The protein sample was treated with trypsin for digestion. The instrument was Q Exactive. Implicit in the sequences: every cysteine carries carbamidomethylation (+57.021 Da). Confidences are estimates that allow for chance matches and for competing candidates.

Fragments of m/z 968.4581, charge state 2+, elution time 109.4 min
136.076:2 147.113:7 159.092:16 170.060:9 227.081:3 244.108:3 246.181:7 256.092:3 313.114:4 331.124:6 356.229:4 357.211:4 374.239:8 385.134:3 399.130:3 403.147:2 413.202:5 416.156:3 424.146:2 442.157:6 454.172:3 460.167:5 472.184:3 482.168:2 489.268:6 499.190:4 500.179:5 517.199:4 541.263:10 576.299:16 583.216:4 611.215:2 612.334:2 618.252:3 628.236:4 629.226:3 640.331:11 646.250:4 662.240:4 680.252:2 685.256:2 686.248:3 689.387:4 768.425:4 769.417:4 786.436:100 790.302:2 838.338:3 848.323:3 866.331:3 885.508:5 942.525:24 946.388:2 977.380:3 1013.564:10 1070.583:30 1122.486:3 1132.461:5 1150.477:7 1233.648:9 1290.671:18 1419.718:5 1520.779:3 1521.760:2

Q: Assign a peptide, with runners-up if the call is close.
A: WGN[Deamidated]GTEGYGAGVPLSDQVK (confidence 0.95)

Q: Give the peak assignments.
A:
y7	786.436
y11	1070.583
y9	942.525
y13	1290.671
W immonium	159.092
y5	576.299
int PLSDQV	640.331
y10	1013.564
int PLSDQ	541.263
y12	1233.648
y3	374.239
y1	147.113
b12	1150.477
y2	246.181
y4	489.268
int SDQ	331.124
int PLSD	413.202
y8	885.508
b12-H2O	1132.461
y14	1419.718
b5-NH3	500.179
y3-NH3	357.211
y7-H2O	768.425
b5-H2O	499.190
b6	646.250
int SDQ-H2O	313.114
y6	689.387
b5	517.199
y7-NH3	769.417
y3-H2O	356.229
b6-H2O	628.236
a8	838.338
b2	244.108
b8	866.331
b4	416.156
a6	618.252
b7-NH3	686.248
b4-NH3	399.130
a12	1122.486
b6-NH3	629.226
b8-H2O	848.323
Y immonium	136.076
b7-H2O	685.256
int N[Deamidated]GTE	403.147

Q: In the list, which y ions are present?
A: y1, y2, y3, y4, y5, y6, y7, y8, y9, y10, y11, y12, y13 and y14.

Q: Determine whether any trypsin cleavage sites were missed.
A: There are none.

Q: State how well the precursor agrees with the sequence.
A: +0.3 ppm, based on a calculated m/z of 968.4578.

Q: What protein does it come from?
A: Ribosomal protein L14, putative (LtaPh_3437500, A0A640KRQ9, Leishmania tarentolae), residues 47 to 65.